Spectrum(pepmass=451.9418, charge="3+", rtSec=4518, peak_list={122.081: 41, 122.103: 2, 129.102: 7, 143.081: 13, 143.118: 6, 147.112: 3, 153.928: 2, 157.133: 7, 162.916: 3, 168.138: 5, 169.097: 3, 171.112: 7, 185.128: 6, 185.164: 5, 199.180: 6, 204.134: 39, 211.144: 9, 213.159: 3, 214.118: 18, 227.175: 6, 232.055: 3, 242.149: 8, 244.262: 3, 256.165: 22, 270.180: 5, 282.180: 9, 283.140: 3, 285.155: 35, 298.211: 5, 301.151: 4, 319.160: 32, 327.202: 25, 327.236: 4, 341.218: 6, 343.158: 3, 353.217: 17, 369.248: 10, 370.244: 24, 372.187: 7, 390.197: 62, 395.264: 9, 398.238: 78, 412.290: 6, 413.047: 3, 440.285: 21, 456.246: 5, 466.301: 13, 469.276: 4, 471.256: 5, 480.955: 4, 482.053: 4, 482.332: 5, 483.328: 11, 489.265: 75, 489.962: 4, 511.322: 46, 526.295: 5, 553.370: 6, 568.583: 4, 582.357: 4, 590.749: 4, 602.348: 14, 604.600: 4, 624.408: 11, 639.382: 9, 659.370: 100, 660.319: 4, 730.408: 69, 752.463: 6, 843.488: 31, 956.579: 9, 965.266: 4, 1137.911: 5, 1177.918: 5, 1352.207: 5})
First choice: AAAALILAGLVADGK - confident, 99%
Monoisotopic mass: 1352.8028 Da; Precursor error: +0.6 ppm; Intensity explained: 78%; Protein match: UDP-N-acetylglucosamine 1-carboxyvinyltransferase 1 (murA1, Q931H5); Location: 375-389
Ions assigned: 147.112 y1, 204.134 y2, 319.160 y3, 390.197 y4, 489.265 y5, 602.348 y6, 659.370 y7, 730.408 y8, 843.488 y9, 956.579 y10, 143.081 b2, 214.118 b3, 285.155 b4, 398.238 b5, 511.322 b6, 624.408 b7, 752.463 b9, 129.102 y1-H2O, 301.151 y3-H2O, 372.187 y4-H2O, 471.256 y5-H2O, 370.244 a5, 483.328 a6, 143.118 internal GL-CO, 157.133 internal AL-CO, 171.112 internal GL, 185.128 internal AL, 185.164 internal LV-CO, 199.180 internal LI-CO, 213.159 internal LV, 227.175 internal LI, 242.149 internal LAG, 256.165 internal AAL, 270.180 internal GLV, 298.211 internal ALI, 327.202 internal AAAL, 341.218 internal AGLV, 343.158 internal VADG, 369.248 internal AALI

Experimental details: The sample was taken from Staphylococcus aureus. Experimental condition: extract: insoluble protein fraction, trypsin digest. Cleavage enzyme: trypsin. The data come from Q Exactive.